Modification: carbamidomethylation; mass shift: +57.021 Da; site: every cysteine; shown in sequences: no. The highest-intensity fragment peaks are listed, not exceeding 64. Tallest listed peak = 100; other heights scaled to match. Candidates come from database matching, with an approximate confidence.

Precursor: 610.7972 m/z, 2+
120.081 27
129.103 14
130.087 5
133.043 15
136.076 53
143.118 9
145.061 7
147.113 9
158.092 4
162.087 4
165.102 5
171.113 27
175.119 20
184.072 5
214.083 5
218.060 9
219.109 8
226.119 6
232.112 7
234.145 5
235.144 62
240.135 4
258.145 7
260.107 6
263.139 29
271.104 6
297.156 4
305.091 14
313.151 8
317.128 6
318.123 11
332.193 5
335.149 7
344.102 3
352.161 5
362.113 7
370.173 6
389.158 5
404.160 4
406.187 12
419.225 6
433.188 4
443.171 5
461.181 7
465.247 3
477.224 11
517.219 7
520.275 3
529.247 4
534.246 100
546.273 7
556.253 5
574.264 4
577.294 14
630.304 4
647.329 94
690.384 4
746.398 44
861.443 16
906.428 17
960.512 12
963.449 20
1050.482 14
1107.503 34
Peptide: IGSGCVIGAACR
ID confidence: high
Precursor error: -0.3 ppm
Bond coverage: 11 of 11
Measured neutral mass: 1219.580 Da
Order taken from the database: none
Peak annotations:
175.12 y1
335.15 y2
406.19 y3
477.22 y4
534.25 y5
647.33 y6
746.40 y7
906.43 y8
963.45 y9
1050.48 y10
1107.50 y11
171.11 b2
258.15 b3
574.26 b6
158.09 y1-NH3
318.12 y2-NH3
389.16 y3-NH3
517.22 y5-NH3
630.30 y6-NH3
240.14 b3-H2O
297.16 b4-H2O
556.25 b6-H2O
143.12 a2
546.27 a6
145.06 GS internal
218.06 GC internal
232.11 CV-CO internal
260.11 CV internal
305.09 SGC internal
317.13 GCV internal
362.11 GSGC internal
404.16 SGCV internal
133.04 C(cam) immonium

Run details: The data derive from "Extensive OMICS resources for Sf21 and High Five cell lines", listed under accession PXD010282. The study's record names Spodoptera frugiperda and Trichoplusia ni. Sample details: strain: Sf21; material: cells; extract: tryptic peptides, high pH reversed-phase prefractionated; method: MaxQuant Andromeda peak list, HCD FTMS. Digestion of the proteins employed trypsin. Charge deconvolution was applied to those fragments whose charge was readable.